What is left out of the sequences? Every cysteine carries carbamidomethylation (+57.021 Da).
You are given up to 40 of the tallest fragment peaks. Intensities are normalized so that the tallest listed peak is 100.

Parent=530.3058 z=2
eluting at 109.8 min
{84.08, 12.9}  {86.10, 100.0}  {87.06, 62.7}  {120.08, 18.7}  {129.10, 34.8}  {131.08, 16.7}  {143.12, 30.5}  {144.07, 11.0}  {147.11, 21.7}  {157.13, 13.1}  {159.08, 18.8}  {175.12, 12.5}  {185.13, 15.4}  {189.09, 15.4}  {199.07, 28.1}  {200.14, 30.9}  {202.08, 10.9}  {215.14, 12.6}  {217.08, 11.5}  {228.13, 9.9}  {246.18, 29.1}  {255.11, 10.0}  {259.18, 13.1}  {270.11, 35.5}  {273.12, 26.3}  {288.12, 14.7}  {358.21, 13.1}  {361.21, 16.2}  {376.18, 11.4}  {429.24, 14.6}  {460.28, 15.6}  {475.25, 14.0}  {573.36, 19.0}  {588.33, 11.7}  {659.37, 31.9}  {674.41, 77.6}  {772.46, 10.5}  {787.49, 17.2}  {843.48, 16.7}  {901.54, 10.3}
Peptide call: ASNITLVDVK
Match confidence: 99%
Lower-ranked matches: none found
Modified residues: none | Chemical formula: C46H82N12O16 | Calculated monoisotopic mass: 1058.5972 Da | Mass error: -0.1 ppm | Explained intensity: 63% | Bond coverage: 8 of 9 | Order taken from the database: A1-S2
Fragment ions: immonium K-NH3 (84.08); immonium L/I (86.10); immonium N (87.06); y1-H2O (129.10); a2 (131.08); y1 (147.11); b2 (159.08); int. NI-CO (200.14); int. SN (202.08); int. IT (215.14); int. NI (228.13); y2 (246.18); b3-H2O (255.11); b3 (273.12); y3 (361.21); int. TLVD (429.24); y4 (460.28); y5 (573.36); y6 (674.41); y7 (787.49); y8 (901.54)
Likely also present: DTALAIVNDK/2 at m/z 530.29, with b2 (217.08); b3 (288.12); y3 (376.18); y4 (475.25); y5 (588.33); y6 (659.37); y7 (772.46)

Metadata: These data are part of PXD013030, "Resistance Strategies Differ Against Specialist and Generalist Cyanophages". Sample details: organism: Synechococcus; treatment: cyanophage infection. Proteolytic enzyme: trypsin. Note that the data were acquired on Q Exactive with HCD fragmentation.